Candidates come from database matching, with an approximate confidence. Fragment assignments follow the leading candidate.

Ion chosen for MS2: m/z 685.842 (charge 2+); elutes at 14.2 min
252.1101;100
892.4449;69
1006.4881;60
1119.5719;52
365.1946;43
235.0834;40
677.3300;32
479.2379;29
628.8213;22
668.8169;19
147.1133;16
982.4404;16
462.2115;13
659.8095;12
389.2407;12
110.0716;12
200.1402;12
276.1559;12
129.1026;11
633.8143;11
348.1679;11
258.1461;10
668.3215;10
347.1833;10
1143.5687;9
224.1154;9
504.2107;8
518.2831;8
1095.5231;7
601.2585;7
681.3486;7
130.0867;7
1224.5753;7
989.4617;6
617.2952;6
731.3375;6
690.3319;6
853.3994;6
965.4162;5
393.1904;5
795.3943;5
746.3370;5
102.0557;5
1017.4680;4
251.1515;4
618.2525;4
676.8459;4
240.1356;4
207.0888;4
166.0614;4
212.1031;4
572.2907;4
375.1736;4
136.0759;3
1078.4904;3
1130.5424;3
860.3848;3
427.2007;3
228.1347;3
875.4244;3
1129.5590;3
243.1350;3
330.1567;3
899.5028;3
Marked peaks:
mz,ion
147.1133,y1 +K
276.1559,y2 +E
389.2407,y3 +L
518.2831,y4 +E
681.3486,y5 +Y
795.3943,y6 +N
892.4449,y7 +P
1006.4881,y8 +N
1119.5719,y9 +L
628.8213,y10²⁺ +H
252.1101,b2 +NH
365.1946,b3 +L
479.2379,b4 +N
690.3319,b6 +PN
853.3994,b7 +Y
427.2007,b7²⁺
982.4404,b8 +E
1095.5231,b9 +L
1224.5753,b10 +E
129.1026,y1-H2O
130.0867,y1-NH3
258.1461,y2-H2O
875.4244,y7-NH3
989.4617,y8-NH3
235.0834,b2-NH3
347.1833,b3-H2O
348.1679,b3-NH3
462.2115,b4-NH3
965.4162,b8-NH3
1078.4904,b9-NH3
224.1154,a2
677.3300,parent-NH3²⁺
200.1402,internal LN-CO
212.1031,internal NP
228.1347,internal LN
243.1350,internal EL
251.1515,internal HL
504.2107,internal PNYE
617.2952,internal PNYEL
746.3370,internal PNYELE
102.0557,immonium E
110.0716,immonium H
136.0759,immonium Y
Leading candidate: NHLNPNYELEK
Probability: 99%
Elemental formula: C60H91N17O20; Intensity explained: 85%; Bond coverage: 10 of 10; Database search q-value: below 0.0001; Protein match: Methyl-coenzyme M reductase subunit gamma (mcrG, Q6LWZ6); Protein positions: 20-30; Precursor neutral mass: 1369.669 Da

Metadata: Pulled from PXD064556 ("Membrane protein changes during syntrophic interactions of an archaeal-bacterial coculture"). Organisms in this study: Nitratidesulfovibrio vulgaris str. Hildenborough and Methanococcus maripaludis S2. Sample conditions: material: whole cells; medium: CCMA medium, anaerobic, 37 °C; time: stationary phase. Cleaved with trypsin. MS instrument: Orbitrap Exploris 480 | fragmentation: HCD.